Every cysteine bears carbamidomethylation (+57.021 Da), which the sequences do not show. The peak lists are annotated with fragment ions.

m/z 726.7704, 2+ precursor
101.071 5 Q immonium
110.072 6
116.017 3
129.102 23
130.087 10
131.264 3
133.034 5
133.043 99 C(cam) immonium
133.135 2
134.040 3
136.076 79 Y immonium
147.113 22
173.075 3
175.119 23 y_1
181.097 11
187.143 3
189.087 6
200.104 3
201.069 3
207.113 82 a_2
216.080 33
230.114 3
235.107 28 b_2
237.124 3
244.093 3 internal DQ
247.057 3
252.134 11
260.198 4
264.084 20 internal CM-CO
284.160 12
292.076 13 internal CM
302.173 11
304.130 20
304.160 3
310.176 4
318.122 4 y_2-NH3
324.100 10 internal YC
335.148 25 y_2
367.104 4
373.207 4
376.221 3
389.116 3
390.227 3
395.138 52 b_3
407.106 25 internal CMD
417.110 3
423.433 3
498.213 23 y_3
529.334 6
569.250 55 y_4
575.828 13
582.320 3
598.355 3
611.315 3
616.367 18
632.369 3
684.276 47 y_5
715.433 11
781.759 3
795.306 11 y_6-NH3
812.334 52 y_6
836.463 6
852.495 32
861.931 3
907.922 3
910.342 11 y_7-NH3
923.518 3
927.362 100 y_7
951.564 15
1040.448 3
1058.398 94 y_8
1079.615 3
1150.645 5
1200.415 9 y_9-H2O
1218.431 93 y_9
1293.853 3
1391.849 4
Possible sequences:
1. AYCMDQDAYCR: 0.99
Modified residues: only the fixed ones | Error: -0.4 ppm | Share of listed intensity explained: 72% | Bond coverage: 9 of 10 | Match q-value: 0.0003 | Observed mass: 1451.526 Da | Residues the ladder does not order: A1-Y2

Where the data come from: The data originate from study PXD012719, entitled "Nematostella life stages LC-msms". Taxonomy: Nematostella vectensis. Proteins were proteolysed with trypsin. For these measurements the instrument was Q Exactive. Fragment m/z values are singly charged equivalents where a charge could be assigned, and as recorded otherwise.